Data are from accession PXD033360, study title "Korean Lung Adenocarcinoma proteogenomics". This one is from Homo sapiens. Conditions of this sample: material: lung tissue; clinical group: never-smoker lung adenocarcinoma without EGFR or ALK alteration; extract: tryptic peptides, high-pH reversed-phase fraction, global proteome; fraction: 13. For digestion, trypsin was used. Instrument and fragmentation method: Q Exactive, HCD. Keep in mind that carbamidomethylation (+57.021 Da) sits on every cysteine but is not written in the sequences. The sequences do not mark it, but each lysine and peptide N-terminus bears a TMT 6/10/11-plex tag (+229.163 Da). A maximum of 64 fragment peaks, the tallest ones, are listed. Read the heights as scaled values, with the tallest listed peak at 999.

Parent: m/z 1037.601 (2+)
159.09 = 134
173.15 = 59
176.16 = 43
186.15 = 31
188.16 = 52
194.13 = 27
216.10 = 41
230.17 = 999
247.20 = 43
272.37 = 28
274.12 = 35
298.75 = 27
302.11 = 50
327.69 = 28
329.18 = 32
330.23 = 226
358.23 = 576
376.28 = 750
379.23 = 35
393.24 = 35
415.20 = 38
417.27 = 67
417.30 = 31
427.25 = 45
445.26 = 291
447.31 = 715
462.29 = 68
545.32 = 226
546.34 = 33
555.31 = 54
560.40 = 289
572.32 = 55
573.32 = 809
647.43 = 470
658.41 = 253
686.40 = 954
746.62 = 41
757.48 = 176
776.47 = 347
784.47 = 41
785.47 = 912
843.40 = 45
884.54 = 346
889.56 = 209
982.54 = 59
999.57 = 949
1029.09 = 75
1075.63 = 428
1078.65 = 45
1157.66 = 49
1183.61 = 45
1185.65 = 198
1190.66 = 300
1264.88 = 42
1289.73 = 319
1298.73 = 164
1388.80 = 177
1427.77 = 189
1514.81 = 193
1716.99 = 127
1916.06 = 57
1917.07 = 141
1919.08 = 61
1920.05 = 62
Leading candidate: QSQLVVDWLESIAK
Match probability: 0.99
Modifications: only the fixed ones
Formula: C89[13C]8H158N20[15N]2O27
Matched intensity: 91%
Cleavages seen: 13 of 13
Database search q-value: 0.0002
Species: Homo sapiens
Observed mass: 2073.187 Da
Order not fixed by the main ion series: none
What each peak is:
imm W: 159.09
int SQ: 216.10
cleaved tag: 230.17
int DW-CO: 274.12
int DW: 302.11
int SQL: 329.18
a1+: 330.23
b1+: 358.23
y1+: 376.28
int DWL: 415.20
a2+: 417.27
b2-H2O+: 427.25
b2+: 445.26
y2+: 447.31
a3+: 545.32
b3-H2O+: 555.31
y3+: 560.40
b3+: 573.32
y4+: 647.43
a4+: 658.41
b4+: 686.40
a5+: 757.48
y5+: 776.47
b5+: 785.47
b6+: 884.54
y6+: 889.56
b7-NH3+: 982.54
b7+: 999.57
p-NH3++: 1029.09
y7+: 1075.63
a8+: 1157.66
b8+: 1185.65
y8+: 1190.66
y9+: 1289.73
b9+: 1298.73
y10+: 1388.80
b10+: 1427.77
b11+: 1514.81
y13+: 1716.99